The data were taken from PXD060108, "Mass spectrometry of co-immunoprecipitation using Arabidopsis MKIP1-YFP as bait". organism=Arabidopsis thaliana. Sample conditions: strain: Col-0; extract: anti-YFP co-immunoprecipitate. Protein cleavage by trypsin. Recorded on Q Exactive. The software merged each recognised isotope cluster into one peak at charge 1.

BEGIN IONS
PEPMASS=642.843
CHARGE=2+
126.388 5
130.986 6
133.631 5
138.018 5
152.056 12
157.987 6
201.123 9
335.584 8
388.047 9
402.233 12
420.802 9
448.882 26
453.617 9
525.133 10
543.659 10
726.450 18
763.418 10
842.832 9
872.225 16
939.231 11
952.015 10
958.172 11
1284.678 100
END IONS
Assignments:
* 201.123 = b2+
* 402.233 = y4+
* 726.450 = y7+
* 1284.678 = precursor+
Best candidate: ISDENPVKPASK
Chance of being right: 90%
PTMs: none
Theoretical neutral mass: 1283.6721 Da
Intensity explained: 42%
Cleavages seen: 3 of 11
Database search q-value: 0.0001
Neutral mass: 1283.671 Da